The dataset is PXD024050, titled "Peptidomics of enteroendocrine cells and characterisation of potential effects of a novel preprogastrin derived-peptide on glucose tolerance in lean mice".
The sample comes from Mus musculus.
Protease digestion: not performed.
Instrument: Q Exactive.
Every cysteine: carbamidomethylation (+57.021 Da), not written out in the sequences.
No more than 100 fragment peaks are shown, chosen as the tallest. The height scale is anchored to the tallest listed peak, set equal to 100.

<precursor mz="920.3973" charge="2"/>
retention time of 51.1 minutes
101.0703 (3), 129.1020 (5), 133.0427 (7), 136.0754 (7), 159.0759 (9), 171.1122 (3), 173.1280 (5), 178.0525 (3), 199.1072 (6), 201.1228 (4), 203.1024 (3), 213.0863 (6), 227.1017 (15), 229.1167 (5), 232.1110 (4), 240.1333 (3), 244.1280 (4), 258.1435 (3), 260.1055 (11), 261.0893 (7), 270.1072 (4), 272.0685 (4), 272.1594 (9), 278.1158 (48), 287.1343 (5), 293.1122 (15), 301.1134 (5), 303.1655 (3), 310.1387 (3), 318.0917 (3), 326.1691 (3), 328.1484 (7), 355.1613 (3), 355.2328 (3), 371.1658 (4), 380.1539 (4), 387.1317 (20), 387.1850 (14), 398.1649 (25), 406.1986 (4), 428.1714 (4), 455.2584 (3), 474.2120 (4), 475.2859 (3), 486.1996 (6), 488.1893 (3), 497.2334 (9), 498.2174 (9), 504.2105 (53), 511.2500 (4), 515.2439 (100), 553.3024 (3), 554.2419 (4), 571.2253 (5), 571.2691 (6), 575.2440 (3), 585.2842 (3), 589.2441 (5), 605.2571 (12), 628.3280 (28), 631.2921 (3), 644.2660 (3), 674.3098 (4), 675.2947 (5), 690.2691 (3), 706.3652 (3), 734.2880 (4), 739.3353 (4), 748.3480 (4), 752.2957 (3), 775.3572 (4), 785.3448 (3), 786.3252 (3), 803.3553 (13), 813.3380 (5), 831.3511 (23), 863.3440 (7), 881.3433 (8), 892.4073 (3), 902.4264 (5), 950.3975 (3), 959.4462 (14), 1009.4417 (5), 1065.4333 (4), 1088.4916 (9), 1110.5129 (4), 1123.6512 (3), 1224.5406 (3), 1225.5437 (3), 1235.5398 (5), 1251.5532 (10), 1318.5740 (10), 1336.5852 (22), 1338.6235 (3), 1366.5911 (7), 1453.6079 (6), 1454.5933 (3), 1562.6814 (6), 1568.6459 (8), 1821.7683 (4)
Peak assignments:
133.04 → Imm-C(cam)
136.08 → Imm-Y
159.08 → b2
171.11 → internal GI
199.11 → internal TP
201.12 → internal ID-CO
227.10 → internal PE
229.12 → internal ID
240.13 → internal EK-H2O
258.14 → internal EK
260.11 → y2-H2O
272.16 → b3
278.12 → y2
293.11 → internal YE
310.14 → internal PET-H2O
318.09 → internal DSD
328.15 → internal PET
387.13 → internal PEC
387.19 → b4
486.20 → y4-H2O
504.21 → y4
554.24 → internal PETPE
589.24 → b6
605.26 → y5
813.34 → y7-H2O
831.35 → y7
863.34 → b8-H2O
881.34 → b8
959.45 → y8
1009.44 → b9
1088.49 → y9
1235.54 → b11
1251.55 → y10
1318.57 → b12-H2O
1336.59 → b12
1453.61 → y12
1562.68 → b14
1568.65 → y13
Best match: TGIDSDYEKPETPECV (firm, 99%)
Mods: only the fixed ones
Precursor mass error: -4.3 ppm
Measured neutral mass: 1838.780 Da
Stretches of unproven order: T1-G2, S5-D6, P10-E11, P13-E14, C15-V16